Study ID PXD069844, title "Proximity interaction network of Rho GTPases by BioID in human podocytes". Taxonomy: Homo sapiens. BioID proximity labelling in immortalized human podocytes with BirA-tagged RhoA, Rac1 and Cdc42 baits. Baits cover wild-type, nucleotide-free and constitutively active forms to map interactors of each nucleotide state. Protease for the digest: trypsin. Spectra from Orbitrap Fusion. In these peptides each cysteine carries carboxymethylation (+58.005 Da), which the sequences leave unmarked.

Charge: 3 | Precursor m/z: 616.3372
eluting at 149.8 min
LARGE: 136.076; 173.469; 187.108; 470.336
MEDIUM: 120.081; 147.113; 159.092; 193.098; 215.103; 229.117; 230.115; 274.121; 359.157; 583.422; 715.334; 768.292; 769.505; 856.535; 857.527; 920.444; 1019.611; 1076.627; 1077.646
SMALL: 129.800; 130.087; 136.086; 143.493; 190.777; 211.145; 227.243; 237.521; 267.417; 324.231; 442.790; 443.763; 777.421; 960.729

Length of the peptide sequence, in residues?
A total of 16 residues.

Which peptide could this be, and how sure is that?
DVVETQVGYSWLPLLK
Match confidence: 0.99
Other contenders: n/a

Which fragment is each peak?
130.087: y(1)-NH3, 136.076: imm. Y, 147.113: y(1), 159.092: imm. W, 187.108: a(2), 211.145: LP internal, 215.103: b(2), 230.115: TQ internal, 274.121: SW internal, 324.231: LPL internal, 359.157: ETQ internal, 470.336: y(4), 583.422: y(5), 769.505: y(6), 856.535: y(7), 1019.611: y(8), 1076.627: y(9)

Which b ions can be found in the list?
b2.

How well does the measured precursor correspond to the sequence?
The calculated m/z comes out at 616.3365, for an error of +1.1 ppm.

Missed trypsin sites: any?
The peptide contains none.

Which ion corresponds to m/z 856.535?
The ion y(7) gives the peak at m/z 856.535; it corresponds to the last 7 residues (SWLPLLK), charge 1+.